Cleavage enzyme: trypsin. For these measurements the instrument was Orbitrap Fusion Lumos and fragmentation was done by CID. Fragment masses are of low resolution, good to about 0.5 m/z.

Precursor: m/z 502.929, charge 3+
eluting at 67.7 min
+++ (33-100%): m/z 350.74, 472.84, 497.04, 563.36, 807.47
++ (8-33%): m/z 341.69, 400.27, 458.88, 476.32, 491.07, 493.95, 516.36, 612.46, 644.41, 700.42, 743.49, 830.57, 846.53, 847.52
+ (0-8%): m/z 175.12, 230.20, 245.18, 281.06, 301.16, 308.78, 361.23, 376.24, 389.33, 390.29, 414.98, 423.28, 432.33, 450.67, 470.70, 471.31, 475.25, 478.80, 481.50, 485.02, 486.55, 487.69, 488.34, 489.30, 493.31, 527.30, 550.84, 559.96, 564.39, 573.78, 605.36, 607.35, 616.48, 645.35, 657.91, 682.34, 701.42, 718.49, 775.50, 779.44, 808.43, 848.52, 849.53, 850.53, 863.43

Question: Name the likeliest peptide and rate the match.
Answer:
- (tmt)-MPWYHSSLTR	99%

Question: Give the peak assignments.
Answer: y1 175.12, y3 389.33, y4 476.32, y5 563.36, y6 700.42, y6(2+) 350.74, y7 863.43, y7(2+) 432.33, y9(2+) 573.78, b1 361.23, b3 644.41, b4 807.47, b5(2+) 472.84, y6-18(2+) 341.69, y7-17 846.53, b6(2+) or y8-18(2+) 516.36, prec-18(3+) 497.04, y5 iso1 564.39, b3 iso1 645.35, y6 iso1 701.42, b4 iso1 808.43

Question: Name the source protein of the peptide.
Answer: Tyrosine-protein kinase ZAP-70 (ZAP70, P43403), residues 161 to 170.

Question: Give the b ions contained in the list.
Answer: b1, b3, b4 and b5.

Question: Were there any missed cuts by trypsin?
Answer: Missed sites: 0.

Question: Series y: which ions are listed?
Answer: y1, y3, y4, y5, y6, y7 and y9.